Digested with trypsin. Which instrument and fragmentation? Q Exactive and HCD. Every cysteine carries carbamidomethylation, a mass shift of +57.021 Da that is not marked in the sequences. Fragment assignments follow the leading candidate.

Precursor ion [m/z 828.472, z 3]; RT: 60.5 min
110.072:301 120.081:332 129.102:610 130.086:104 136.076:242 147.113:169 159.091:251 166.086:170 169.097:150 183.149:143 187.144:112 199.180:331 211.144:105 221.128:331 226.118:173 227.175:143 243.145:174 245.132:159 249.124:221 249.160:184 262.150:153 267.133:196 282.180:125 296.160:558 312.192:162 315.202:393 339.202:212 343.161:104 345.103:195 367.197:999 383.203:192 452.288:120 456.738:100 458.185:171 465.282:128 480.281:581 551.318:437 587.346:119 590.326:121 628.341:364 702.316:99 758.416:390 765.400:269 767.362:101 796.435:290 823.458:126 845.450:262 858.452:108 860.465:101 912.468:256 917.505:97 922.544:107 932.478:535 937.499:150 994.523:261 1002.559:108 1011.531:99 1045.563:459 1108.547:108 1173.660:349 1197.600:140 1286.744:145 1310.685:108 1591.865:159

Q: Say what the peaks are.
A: y_1+ +K at 147.11, y_3+ +PA at 315.20, y_7+ at 628.34, y_8+ +H at 765.40, y_8++ at 383.20, y_9+ +F at 912.47, y_9++ at 456.74, y_10+ +V at 1011.53, y_12+ +DA at 1197.60, y_13+ +I at 1310.69, y_16+ +PAI at 1591.87, y_16++ at 796.44, y_18++ +NK at 917.51, y_20++ +AV at 1002.56, b_3+ +(-17.03)-QAL at 296.16, b_4+ +A at 367.20, b_5+ +L at 480.28, b_6+ +A at 551.32, y_1-H2O+ at 129.10, y_1-NH3+ at 130.09, a_4+ at 339.20, a_5+ at 452.29, internal PA at 169.10, internal II-CO at 199.18, internal QP at 226.12, internal II at 227.18, internal NK at 243.15, internal PAI at 282.18, H immonium at 110.07, F immonium at 120.08

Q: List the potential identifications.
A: (-17.03)-QALALAVNKPAIIDAVFHGAGQPAK
P(correct): 90%
Lower-ranked matches: nothing close

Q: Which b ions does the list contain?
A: b3, b4, b5 and b6.